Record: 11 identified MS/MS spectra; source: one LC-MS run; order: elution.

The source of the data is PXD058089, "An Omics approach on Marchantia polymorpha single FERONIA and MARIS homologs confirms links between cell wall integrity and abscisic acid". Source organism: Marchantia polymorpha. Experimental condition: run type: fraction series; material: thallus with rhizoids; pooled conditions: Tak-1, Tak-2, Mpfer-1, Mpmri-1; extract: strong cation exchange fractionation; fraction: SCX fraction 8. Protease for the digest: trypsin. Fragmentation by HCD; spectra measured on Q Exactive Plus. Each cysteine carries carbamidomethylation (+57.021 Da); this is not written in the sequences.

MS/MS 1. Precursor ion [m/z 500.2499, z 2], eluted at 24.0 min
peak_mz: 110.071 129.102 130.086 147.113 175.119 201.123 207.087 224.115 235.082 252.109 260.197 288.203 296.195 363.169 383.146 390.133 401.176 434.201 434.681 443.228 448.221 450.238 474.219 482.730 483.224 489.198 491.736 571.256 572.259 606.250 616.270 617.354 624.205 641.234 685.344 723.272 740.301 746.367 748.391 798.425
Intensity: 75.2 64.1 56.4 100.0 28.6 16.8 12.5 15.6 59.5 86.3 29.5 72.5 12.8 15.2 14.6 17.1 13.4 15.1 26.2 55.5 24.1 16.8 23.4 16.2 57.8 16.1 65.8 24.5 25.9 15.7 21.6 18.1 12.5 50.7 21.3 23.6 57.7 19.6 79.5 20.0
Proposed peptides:
1. NHMEEVIK (99%)
Calculated monoisotopic mass: 998.4855 Da
Peak identities:
110.071: H immonium
129.102: y1-H2O
130.086: y1-NH3
147.113: y1
224.115: a2
235.082: b2-NH3
252.109: b2
260.197: y2
383.146: b3
390.133: MEE internal
443.228: y7^2
489.198: MEEV internal
491.736: precursor-NH3^2
617.354: y5
624.205: b5-NH3
641.234: b5
723.272: b6-NH3
740.301: b6
748.391: y6

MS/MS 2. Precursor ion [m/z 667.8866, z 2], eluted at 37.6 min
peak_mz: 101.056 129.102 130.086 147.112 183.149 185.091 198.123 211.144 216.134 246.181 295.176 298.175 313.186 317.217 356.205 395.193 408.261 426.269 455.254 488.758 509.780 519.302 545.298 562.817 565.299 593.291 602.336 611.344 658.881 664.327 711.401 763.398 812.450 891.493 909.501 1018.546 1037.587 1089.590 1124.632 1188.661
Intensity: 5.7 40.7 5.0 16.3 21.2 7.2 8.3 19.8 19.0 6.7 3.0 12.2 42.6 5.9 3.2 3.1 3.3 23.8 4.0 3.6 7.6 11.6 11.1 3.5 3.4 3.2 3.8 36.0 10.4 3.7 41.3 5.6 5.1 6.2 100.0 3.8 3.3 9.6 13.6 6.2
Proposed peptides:
1. LPSKPTPPAEAVK (99%)
Calculated monoisotopic mass: 1333.7606 Da
Peak identities:
129.102: y1-H2O
130.086: y1-NH3
147.112: y1
183.149: a2
185.091: PS internal
198.123: SK-H2O internal
211.144: b2
216.134: SK internal
246.181: y2
295.176: PSK-H2O internal
298.175: b3
313.186: PSK internal
317.217: y3
356.205: y7^2
395.193: PPAE internal
408.261: b4-H2O
426.269: b4
455.254: y9^2
509.780: b10^2
519.302: y10^2
545.298: b11^2
562.817: y11^2
565.299: PPAEAV internal
593.291: PTPPAE internal
602.336: y12-H2O^2
611.344: y12^2
658.881: precursor-H2O^2
711.401: y7
812.450: y8
891.493: y9-H2O
909.501: y9
1018.546: b10
1037.587: y10
1089.590: b11
1124.632: y11
1188.661: b12

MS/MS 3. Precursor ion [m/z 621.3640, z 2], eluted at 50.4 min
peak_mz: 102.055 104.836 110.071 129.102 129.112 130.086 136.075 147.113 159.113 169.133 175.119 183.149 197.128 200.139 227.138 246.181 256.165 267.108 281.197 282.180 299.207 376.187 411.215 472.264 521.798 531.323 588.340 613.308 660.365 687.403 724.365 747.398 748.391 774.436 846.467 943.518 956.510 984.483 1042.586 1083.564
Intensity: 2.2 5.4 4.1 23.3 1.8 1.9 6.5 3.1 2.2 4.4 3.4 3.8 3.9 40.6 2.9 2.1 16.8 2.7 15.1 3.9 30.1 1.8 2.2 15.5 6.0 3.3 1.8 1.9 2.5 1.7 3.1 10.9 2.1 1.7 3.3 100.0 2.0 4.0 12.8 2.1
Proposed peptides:
1. AKVPVSEVLSGR (99%)
Calculated monoisotopic mass: 1240.7139 Da
Peak identities:
102.055: E immonium
129.112: R immonium
169.133: VP-CO internal
175.119: y1
197.128: VP internal
200.139: b2
281.197: b3-H2O
282.180: b3-NH3
299.207: b3
472.264: y9^2
521.798: y10^2
531.323: y5
660.365: y6
747.398: y7
846.467: y8
943.518: y9
1042.586: y10

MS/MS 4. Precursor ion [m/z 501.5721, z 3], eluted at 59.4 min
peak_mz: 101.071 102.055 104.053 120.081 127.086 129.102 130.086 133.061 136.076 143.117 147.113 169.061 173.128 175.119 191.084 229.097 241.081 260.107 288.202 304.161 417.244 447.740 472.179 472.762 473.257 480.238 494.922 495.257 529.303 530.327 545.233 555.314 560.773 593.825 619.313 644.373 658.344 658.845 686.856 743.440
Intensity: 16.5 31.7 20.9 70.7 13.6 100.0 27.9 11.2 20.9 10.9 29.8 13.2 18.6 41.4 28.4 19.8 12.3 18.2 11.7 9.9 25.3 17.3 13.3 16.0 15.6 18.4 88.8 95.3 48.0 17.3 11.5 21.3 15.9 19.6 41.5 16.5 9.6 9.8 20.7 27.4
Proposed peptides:
1. M(ox)AFQDFKPM(ox)IDK (90%)
Calculated monoisotopic mass: 1501.6945 Da
Source protein: Uncharacterized protein (AXG93_1027s1030, A0A176W3B3)
Residues: 60-71
Species: Marchantia polymorpha
Peak identities:
101.071: Q immonium
104.053: M immonium
120.081: F immonium
129.102: y1-H2O
130.086: y1-NH3
147.113: y1
191.084: a2
447.740: y7^2
480.238: precursor-CH4SO^3
545.233: b5-CH4SO
555.314: y5-CH4SO
560.773: y9-NH3^2
619.313: y5

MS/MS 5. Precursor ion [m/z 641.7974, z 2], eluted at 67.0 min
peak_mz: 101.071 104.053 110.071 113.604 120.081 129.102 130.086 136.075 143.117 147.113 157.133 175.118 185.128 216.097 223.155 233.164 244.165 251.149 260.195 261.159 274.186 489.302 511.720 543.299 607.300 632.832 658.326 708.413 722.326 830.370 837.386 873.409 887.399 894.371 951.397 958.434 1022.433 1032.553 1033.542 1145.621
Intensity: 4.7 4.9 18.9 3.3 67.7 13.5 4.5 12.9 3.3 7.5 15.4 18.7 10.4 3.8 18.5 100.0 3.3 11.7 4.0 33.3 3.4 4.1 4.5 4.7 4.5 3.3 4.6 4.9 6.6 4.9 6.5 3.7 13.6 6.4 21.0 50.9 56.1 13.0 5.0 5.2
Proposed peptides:
1. FIAGGDDM(ox)WVR (99%)
Calculated monoisotopic mass: 1281.5812 Da
Source protein: Serine-threonine kinase receptor-associated protein (AXG93_868s1270, A0A176VK06)
Residues: 242-252
Species: Marchantia polymorpha
Peak identities:
104.053: M immonium
120.081: F immonium
157.133: IA-CO internal
175.118: y1
185.128: IA internal
233.164: a2
261.159: b2
274.186: y2
511.720: y9^2
543.299: y4-CH4SO
607.300: y4
658.326: y5-CH4SO
722.326: y5
887.399: y8-CH4SO
894.371: y7
951.397: y8
958.434: y9-CH4SO
1022.433: y9

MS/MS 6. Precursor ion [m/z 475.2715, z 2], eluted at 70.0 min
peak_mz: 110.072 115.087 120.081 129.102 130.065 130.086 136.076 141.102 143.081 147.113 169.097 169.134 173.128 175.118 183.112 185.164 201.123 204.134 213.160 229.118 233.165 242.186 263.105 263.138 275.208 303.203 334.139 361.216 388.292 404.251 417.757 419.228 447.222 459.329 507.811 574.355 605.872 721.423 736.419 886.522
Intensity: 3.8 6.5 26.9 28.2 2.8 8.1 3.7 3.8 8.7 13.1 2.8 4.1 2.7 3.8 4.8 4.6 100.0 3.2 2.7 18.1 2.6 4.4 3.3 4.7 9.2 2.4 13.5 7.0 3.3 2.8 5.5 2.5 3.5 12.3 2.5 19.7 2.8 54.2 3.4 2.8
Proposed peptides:
1. DLFDALKK (99%)
Calculated monoisotopic mass: 948.5280 Da
Peak identities:
120.081: F immonium
129.102: y1-H2O
130.086: y1-NH3
147.113: y1
201.123: a2
229.118: b2
242.186: LK internal
275.208: y2
334.139: FDA internal
361.216: y6^2
388.292: y3
417.757: y7^2
447.222: LFDA internal
459.329: y4
574.355: y5
721.423: y6

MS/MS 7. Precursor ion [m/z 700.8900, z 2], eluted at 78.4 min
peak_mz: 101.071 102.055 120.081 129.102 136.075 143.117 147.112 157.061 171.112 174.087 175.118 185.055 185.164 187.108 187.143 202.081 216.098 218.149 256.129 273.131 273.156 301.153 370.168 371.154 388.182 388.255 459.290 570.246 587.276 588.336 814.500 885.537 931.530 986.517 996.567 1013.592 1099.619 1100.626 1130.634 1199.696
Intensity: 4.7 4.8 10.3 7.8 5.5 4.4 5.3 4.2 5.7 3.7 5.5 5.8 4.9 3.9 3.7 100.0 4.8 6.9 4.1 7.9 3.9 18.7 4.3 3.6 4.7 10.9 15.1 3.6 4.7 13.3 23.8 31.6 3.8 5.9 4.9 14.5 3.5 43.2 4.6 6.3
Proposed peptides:
1. SNVSQALLEAGLAK (99%)
Calculated monoisotopic mass: 1399.7671 Da
Source protein: Ribonuclease (AXG93_1027s1120, A0A176W327)
Residues: 674-687
Species: Marchantia polymorpha
Peak identities:
101.071: Q immonium
102.055: E immonium
129.102: y1-H2O
143.117: GL-CO internal
147.112: y1
171.112: GL internal
174.087: a2
185.055: b2-NH3
187.108: VS internal
202.081: b2
216.098: SQ internal
218.149: y2
273.156: a3
301.153: b3
370.168: b4-H2O
371.154: b4-NH3
388.182: b4
388.255: y4
459.290: y5
570.246: b6-NH3
587.276: b6
588.336: y6
814.500: y8
885.537: y9
996.567: y10-NH3
1013.592: y10
1100.626: y11
1199.696: y12

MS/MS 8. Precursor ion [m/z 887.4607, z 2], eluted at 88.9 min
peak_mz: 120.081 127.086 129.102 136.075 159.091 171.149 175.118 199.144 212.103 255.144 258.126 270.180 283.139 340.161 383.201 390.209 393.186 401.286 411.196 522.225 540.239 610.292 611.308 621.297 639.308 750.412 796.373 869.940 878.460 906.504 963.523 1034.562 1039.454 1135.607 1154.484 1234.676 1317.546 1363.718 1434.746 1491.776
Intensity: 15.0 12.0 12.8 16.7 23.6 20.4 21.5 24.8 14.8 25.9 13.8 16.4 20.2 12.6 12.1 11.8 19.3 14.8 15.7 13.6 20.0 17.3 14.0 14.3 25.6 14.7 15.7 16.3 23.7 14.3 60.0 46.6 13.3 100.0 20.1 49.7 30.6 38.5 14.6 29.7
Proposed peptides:
1. GPGAGAEVTAGGVFSDLLR (99%)
Calculated monoisotopic mass: 1772.9057 Da
Source protein: ACT domain-containing protein (AXG93_3491s1010, A0A176VPN1)
Residues: 910-928
Species: Marchantia polymorpha
Peak identities:
120.081: F immonium
127.086: a2
175.118: y1
212.103: b3
255.144: a4
283.139: b4
340.161: b5
383.201: a6
393.186: b6-H2O
401.286: y3
411.196: b6
522.225: b7-H2O
540.239: b7
621.297: b8-H2O
639.308: b8
750.412: y6
878.460: precursor-H2O^2
906.504: y8
963.523: y9
1034.562: y10
1135.607: y11
1234.676: y12
1363.718: y13
1434.746: y14
1491.776: y15

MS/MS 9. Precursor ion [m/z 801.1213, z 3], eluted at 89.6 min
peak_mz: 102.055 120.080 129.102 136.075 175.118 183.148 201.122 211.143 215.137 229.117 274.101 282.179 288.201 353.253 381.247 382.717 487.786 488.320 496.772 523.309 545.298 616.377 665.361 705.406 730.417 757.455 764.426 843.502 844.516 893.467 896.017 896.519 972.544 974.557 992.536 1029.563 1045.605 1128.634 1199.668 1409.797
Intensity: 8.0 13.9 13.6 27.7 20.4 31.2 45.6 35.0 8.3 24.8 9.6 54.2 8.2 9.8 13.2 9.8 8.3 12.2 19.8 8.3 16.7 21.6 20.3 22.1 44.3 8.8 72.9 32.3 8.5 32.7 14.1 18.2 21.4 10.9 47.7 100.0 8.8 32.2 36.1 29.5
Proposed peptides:
1. DIPKDPINVPIAVGEINGATVLR (99%)
Calculated monoisotopic mass: 2400.3377 Da
Peak identities:
102.055: E immonium
175.118: y1
183.148: IP-CO internal
201.122: a2
211.143: IP internal
229.117: b2
282.179: PIA internal
288.201: y2
381.247: VPIA internal
488.320: y4
496.772: b9^2
545.298: b10^2
616.377: y6
665.361: PKDPIN internal
705.406: y14^2
730.417: y7
843.502: y8
893.467: b8
972.544: y9
992.536: b9
1029.563: y10
1128.634: y11
1199.668: y12
1409.797: y14

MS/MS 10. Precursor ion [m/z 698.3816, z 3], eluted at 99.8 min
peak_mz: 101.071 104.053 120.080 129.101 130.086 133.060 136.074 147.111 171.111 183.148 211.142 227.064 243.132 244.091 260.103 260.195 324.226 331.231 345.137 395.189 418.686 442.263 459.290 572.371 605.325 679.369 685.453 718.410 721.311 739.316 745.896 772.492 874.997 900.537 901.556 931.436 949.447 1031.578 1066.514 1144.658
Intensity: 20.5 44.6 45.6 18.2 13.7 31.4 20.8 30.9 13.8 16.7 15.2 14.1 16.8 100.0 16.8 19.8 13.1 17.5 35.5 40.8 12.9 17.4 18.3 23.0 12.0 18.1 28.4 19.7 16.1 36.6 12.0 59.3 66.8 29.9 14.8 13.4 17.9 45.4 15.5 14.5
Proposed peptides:
1. DQTPPAEPLIMQSLLQALK (99%)
Calculated monoisotopic mass: 2092.1238 Da
Peak identities:
101.071: Q immonium
104.053: M immonium
129.101: y1-H2O
130.086: y1-NH3
147.111: y1
183.148: PL-CO internal
211.142: PL internal
227.064: b2-NH3
244.091: b2
260.103: MQ internal
260.195: y2
324.226: PLI internal
331.231: y3
345.137: b3
395.189: PPAE internal
442.263: y4-NH3
459.290: y4
572.371: y5
605.325: PPAEPL internal
685.453: y6
721.311: b7-H2O
739.316: b7
772.492: y7
874.997: y16^2
900.537: y8
931.436: b9-H2O
949.447: b9
1031.578: y9
1144.658: y10

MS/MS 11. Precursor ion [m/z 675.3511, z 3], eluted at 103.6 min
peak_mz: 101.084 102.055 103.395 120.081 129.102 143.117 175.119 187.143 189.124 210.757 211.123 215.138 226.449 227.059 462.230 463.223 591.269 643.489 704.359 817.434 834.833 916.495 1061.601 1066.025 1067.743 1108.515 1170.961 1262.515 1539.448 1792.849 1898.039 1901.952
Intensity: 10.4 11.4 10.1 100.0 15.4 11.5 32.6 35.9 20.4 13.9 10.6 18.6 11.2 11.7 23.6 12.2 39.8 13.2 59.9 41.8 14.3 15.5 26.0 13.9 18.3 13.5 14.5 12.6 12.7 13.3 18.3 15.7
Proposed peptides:
1. TLTEMGITNFVILEATDR (90%)
Calculated monoisotopic mass: 2023.0296 Da
Peak identities:
102.055: E immonium
120.081: F immonium
175.119: y1
187.143: a2
215.138: b2
462.230: y4
591.269: y5
704.359: y6
817.434: y7
916.495: y8
1108.515: b10
1792.849: y16-NH3